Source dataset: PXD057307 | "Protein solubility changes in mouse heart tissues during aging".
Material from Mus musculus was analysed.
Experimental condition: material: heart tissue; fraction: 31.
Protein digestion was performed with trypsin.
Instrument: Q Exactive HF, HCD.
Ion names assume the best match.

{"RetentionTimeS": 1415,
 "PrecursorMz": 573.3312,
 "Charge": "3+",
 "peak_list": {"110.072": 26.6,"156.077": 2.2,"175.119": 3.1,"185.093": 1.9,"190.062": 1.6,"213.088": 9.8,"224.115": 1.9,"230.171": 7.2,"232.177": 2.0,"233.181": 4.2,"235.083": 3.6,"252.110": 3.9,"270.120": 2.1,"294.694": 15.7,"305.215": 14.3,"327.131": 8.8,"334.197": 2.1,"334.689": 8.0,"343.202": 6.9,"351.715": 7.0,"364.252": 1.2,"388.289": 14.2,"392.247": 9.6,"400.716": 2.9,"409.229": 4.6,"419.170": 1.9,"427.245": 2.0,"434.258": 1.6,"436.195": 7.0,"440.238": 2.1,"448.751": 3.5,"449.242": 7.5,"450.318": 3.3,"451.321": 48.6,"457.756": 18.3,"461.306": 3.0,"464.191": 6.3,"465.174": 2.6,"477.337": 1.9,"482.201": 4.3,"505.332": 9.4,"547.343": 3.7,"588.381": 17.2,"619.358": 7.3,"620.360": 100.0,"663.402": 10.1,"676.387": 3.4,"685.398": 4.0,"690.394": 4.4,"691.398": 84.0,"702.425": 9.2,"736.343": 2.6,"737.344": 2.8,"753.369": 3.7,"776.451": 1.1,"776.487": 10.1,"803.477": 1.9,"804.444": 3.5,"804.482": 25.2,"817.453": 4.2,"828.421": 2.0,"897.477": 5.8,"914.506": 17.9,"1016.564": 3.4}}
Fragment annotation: y1 (451.321) | y2 (588.381) | y2^2+ (294.694) | y3 (702.425) | y3^2+ (351.715) | y4 (817.453) | y4^2+ (409.229) | y5 (914.506) | y5^2+ (457.756) | b1 (392.247) | b2 (505.332) | b3 (620.360) | b4 (691.398) | b5 (804.482) | b7 (1016.564) | y3-17 (685.398) | y3-17^2+ (343.202) | y4-17^2+ (400.716) | y5-17 (897.477) | y5-18^2+ (448.751) | y5-17^2+ (449.242) | a1 (364.252) | a2 (477.337) | a4 (663.402) | a5 (776.487) | int(PD-28) (185.093) | int(PD) (213.088) | int(NH-28) (224.115) | int(NH) (252.110) | int(PDN) (327.131) | int(PDNH) (464.191) | immonium H (110.072) | whole tag (305.215)
Sequence: [TMTpro]-SLDAIPDNHK[TMTpro] (confident, 99%)
Molecular formula: C63[13C]14H126N16[15N]4O23
Calculated monoisotopic mass: 1716.9656 Da
Mass error: +3.6 ppm
Bonds covered: 9 of 9
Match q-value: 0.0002
Source protein: F-actin-capping protein subunit beta (Capzb, P47757)
Residues: 245-254